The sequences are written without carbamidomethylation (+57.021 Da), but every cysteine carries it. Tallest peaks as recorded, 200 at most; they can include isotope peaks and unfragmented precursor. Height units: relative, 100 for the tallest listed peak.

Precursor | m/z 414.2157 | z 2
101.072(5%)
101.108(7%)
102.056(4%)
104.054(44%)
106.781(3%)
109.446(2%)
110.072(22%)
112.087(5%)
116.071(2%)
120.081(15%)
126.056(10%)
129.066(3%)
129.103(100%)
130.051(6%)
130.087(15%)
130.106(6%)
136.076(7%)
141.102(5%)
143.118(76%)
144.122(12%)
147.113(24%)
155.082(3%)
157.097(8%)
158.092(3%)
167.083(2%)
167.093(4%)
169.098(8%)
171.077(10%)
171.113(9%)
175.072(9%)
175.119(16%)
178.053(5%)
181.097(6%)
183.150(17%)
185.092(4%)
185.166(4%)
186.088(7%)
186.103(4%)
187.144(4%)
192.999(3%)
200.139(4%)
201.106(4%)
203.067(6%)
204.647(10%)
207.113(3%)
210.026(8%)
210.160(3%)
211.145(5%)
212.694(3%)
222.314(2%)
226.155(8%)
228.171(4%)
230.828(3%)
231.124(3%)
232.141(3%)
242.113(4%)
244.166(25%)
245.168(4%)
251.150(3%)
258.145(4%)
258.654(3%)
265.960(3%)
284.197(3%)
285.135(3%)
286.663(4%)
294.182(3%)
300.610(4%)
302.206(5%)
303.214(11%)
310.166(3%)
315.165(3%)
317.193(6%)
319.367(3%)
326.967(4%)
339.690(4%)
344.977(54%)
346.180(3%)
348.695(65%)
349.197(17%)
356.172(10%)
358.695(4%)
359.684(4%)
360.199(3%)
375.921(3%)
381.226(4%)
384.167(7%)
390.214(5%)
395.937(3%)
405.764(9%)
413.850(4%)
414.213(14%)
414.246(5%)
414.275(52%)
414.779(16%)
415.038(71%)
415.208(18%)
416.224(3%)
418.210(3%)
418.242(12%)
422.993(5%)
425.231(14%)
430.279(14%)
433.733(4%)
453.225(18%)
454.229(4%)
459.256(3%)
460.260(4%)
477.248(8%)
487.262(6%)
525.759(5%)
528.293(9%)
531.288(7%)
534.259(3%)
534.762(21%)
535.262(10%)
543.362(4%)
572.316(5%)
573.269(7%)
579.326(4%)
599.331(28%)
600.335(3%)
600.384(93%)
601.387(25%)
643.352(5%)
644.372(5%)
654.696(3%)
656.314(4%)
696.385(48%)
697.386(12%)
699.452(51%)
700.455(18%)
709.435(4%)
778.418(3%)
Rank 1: MPAFHPK
Probability correct: 99%
Other candidates: none
Mods: none
Formula: C39H58N10O8S
Monoisotopic mass: 826.4160 Da
Explained intensity: 33%
Backbone bonds with an ion: 6 of 6
Marked peaks: immonium K 101.108, immonium M 104.054, immonium H 110.072, immonium F 120.081, y1-18 129.103, y1-17 130.087, y1-18 13C 130.106, y1 147.113, a2 201.106, y2-18 226.155, y2 244.166, y2 13C 245.168, y6^2 348.695, y6^2 13C 349.197, internal AFH 356.172, y3 381.226, parent^2 414.213, internal PAFH 453.225, internal PAFH 13C 454.229, y4 528.293, y5 599.331, y5 13C 600.335, y6 696.385, y6 13C 697.386

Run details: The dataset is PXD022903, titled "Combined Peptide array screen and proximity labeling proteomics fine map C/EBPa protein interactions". organism=Homo sapiens. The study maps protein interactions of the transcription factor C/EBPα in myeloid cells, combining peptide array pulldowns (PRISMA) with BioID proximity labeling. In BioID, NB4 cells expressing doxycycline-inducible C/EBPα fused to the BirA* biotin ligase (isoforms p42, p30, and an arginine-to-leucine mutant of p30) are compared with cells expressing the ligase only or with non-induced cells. The peptides come from proteins digested with trypsin. The peptide ions were fragmented by HCD.